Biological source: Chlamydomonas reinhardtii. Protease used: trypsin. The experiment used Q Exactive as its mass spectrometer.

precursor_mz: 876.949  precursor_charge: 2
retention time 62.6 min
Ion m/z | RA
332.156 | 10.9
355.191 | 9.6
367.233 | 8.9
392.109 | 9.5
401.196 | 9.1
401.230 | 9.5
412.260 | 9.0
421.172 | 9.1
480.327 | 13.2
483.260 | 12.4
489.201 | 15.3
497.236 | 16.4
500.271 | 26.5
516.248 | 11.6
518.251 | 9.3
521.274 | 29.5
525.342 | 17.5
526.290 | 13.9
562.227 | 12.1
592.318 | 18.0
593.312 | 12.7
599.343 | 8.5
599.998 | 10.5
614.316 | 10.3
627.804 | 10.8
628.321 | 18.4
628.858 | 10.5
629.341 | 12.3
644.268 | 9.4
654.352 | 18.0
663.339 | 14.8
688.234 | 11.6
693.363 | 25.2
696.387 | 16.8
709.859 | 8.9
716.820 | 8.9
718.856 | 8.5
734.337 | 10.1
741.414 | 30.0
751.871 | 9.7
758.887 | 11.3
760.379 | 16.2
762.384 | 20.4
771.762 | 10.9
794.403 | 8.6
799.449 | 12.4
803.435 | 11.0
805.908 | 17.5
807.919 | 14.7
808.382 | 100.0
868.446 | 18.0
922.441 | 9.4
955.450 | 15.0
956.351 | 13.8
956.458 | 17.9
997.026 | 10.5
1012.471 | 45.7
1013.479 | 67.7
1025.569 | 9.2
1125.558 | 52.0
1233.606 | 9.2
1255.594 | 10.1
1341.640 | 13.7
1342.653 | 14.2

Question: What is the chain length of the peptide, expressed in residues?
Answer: Length: 17 residues.

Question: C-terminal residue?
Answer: It is lysine (K).

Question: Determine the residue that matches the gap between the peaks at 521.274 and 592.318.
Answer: The spacing of 71.044 matches alanine (A), whose residue mass is 71.037.

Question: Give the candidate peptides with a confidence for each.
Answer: AAVGLSELGFN(deam)TAC(cam)ITK (0.99)

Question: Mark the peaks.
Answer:
412.260 → b5
421.172 → GFN(deam)T internal
521.274 → y4
592.318 → y5
627.804 → y11²⁺
628.321 → b7
693.363 → y6
718.856 → y13-H2O²⁺
741.414 → b8
805.908 → y15²⁺
808.382 → y7
868.446 → parent-NH3²⁺
955.450 → y8
956.458 → y8 13C
1012.471 → y9
1125.558 → y10
1341.640 → y12
1342.653 → y12 13C